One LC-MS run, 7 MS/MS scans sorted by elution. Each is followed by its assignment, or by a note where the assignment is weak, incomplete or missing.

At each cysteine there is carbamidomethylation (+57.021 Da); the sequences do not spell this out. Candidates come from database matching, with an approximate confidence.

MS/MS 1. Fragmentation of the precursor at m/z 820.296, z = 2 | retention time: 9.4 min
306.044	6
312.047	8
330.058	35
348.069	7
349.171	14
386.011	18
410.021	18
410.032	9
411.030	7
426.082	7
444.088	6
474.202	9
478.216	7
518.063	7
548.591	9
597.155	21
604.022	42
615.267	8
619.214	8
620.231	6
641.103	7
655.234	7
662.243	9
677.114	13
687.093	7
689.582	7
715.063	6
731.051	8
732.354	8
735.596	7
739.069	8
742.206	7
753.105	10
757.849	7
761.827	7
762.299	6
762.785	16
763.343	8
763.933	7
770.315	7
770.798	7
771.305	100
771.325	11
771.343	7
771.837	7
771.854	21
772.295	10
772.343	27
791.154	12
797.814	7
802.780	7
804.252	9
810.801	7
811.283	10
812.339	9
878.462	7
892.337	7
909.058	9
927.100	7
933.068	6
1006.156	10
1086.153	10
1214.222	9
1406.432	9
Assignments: y3+ at 349.171, y4+ at 478.216, y12++ at 762.785, b4+ at 474.202, b6+ at 804.252, b11+ at 1406.432, parent-H3PO4++ at 771.305, parent-H2O++ at 811.283
Interpretation: DSDRY[Phospho]SDNEEDSK [30%]; alternatively DSDRYS[Phospho]DNEEDSK [30%]
The doubt is over which residue is modified.
Observed mass: 1638.577 Da

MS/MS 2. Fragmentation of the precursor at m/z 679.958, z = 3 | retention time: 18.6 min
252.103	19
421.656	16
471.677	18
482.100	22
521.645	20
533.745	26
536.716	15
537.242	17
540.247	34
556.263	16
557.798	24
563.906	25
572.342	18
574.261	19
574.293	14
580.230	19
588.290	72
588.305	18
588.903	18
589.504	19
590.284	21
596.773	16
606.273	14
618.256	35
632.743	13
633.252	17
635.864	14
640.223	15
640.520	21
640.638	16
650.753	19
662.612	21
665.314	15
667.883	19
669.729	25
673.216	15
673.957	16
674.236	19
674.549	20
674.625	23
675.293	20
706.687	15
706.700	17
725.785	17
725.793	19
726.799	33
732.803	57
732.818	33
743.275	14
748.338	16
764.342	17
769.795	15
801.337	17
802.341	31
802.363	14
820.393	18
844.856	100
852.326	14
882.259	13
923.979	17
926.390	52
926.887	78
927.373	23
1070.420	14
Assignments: y6+ at 588.290, y10++ at 580.230, y13++ at 732.803, y14++ at 801.337, y15++ at 844.856, y16++ at 926.390, b5+ at 574.261, b10++ at 540.247, b12++ at 725.793, y8-NH3++ at 471.677, y9-H2O+ at 1070.420, parent-H2O+++ at 673.957, y16++ 13C at 926.887
Interpretation: SVYSHPAHAEQY[Phospho]PGGMAR [90%]
Elemental formula: C85H125N26O29PS
Calculated monoisotopic mass: 2036.8564 Da
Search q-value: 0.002
Protein's organism: Homo sapiens
Observed mass: 2036.852 Da
Residues whose order the peaks leave open: S1-V2, P6-H8, A9-E10, Q11-Y12, P13-R18

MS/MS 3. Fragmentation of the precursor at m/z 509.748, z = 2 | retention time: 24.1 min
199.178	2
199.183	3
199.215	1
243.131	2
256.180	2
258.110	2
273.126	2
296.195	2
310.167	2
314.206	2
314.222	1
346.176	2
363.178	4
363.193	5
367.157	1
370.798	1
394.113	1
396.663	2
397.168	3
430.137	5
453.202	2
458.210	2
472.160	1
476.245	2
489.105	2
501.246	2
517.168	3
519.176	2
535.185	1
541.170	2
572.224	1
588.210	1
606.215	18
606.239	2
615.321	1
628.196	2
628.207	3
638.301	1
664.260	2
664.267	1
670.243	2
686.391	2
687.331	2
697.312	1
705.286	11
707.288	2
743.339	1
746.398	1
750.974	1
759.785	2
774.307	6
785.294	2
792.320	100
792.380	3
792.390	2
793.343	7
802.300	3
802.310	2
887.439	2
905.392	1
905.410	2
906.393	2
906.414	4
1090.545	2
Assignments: y3+ at 363.193, y4+ at 606.215, y5+ at 705.286, y6+ at 792.320, y6++ at 396.663, y7+ at 905.410, y7++ at 453.202, b3+ at 314.206, b6+ at 743.339, y4-H2O+ at 588.210, y6-H2O+ at 774.307, b3-H2O+ at 296.195, b5-H2O+ at 638.301, a2+ at 199.178, int SVY[Phospho] at 430.137, int SVY[Phospho]S at 517.168
Interpretation: LISVY[Phospho]SEK [99%]
Elemental formula: C43H72N9O17P
Calculated monoisotopic mass: 1017.4784 Da
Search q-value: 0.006
Protein's organism: Homo sapiens
Observed mass: 1017.481 Da
Residues whose order the peaks leave open: E7-K8

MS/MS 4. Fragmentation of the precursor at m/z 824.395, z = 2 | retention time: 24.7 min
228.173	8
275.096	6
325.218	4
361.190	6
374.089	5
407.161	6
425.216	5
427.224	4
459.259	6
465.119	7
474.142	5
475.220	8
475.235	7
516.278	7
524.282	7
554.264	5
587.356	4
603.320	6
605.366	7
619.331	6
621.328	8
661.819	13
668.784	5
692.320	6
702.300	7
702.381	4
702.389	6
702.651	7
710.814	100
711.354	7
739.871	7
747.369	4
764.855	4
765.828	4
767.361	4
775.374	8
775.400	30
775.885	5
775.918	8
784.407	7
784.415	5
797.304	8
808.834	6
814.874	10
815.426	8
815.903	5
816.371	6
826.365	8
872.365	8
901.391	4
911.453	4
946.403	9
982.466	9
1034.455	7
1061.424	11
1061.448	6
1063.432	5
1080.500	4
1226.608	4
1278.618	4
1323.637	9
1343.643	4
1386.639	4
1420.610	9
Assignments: y3+ at 425.216, y4+ at 524.282, y5+ at 621.328, y8+ at 946.403, y9+ at 1061.424, y12+ at 1420.610, y12++ at 710.814, b2+ at 228.173, b3+ at 325.218, b5+ at 587.356, b6+ at 702.381, b12+ at 1386.639, y5-H2O+ at 603.320, y7-NH3+ at 872.365, y12-H3PO4++ at 661.819, y12-NH3++ at 702.300, parent-H3PO4++ at 775.400, int PYVN[Deamidated] at 475.220
Interpretation: VKPYVN[Deamidated]GT[Phospho]SPVYSR [70%]
Observed mass: 1646.775 Da

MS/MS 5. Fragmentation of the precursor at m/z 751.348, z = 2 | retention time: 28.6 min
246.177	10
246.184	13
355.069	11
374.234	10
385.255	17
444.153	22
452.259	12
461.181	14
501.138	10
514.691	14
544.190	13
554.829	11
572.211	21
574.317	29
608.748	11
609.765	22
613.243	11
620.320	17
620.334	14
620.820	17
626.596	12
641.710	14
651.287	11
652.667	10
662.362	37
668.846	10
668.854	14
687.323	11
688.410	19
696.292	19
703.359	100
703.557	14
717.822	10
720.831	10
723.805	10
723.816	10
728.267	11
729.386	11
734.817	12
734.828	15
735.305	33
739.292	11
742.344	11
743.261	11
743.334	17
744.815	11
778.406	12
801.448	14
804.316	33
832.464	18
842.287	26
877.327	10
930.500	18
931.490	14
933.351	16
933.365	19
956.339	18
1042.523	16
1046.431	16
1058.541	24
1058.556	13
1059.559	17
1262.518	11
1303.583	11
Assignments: y2+ at 246.184, y3+ at 374.234, y5+ at 574.317, y7+ at 801.448, y8+ at 930.500, y9+ at 1058.541, y10++ at 651.287, b3+ at 444.153, b4+ at 572.211, parent-H2O++ at 742.344
Interpretation: SLY[Phospho]QENLEAQVK [98%]
Elemental formula: C62H101N16O25P
Calculated monoisotopic mass: 1500.6861 Da
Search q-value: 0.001
Protein's organism: Homo sapiens
Observed mass: 1500.681 Da
Residues whose order the peaks leave open: S1-L2, N6-L7, E8-A9, V11-K12

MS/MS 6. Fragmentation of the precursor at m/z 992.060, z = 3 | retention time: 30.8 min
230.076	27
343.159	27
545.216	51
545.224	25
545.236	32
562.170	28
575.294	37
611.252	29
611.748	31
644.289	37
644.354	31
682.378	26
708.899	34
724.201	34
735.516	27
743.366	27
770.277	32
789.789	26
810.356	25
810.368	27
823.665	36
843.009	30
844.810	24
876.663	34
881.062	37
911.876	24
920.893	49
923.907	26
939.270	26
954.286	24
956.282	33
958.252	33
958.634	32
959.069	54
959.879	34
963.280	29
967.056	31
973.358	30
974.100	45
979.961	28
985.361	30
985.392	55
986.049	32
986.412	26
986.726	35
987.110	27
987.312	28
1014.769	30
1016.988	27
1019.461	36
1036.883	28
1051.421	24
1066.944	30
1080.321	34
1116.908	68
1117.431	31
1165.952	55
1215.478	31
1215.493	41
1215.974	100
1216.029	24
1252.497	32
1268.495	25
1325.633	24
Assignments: no ion series assigned
Interpretation: no peptide assigned
Observed mass: 2973.158 Da

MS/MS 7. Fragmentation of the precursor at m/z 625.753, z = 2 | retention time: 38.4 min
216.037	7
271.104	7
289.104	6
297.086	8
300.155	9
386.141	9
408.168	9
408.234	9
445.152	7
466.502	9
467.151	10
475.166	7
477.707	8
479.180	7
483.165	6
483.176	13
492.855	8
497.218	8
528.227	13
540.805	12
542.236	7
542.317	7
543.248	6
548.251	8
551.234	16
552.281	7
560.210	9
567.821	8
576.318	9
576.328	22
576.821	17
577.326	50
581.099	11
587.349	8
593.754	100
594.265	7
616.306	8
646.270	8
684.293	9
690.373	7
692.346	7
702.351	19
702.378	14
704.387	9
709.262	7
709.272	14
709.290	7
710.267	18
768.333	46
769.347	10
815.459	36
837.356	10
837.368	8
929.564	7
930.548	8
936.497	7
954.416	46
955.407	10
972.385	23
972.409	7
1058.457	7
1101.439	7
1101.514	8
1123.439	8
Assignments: y3+ at 483.176, y5+ at 709.272, y6+ at 837.368, b4+ at 542.236, b6+ at 768.333, b7+ at 954.416, b7++ at 477.707, b8+ at 1101.439, b8++ at 551.234, a3+ at 386.141, parent-CH4SO++ at 593.754
Interpretation: Y[Phospho]GIKPEWM[Oxidation]M [98%]
Elemental formula: C54H80N11O17PS2
Calculated monoisotopic mass: 1249.4913 Da
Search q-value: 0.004
Observed mass: 1249.491 Da
Residues whose order the peaks leave open: Y1-I3, P5-E6

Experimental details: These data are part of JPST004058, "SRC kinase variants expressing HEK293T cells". Sample organism: Homo sapiens. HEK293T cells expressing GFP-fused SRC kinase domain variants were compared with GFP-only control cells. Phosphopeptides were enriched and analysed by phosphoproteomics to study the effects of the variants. Lysate digested with EasyPep Mini kit; phosphopeptides enriched with High-Select TiO2 kit; LC-MS/MS. Conditions of this sample: strain: HEK293T; material: cell lysate; extract: TiO2 phosphopeptide enrichment. Proteins were subjected to digestion with trypsin.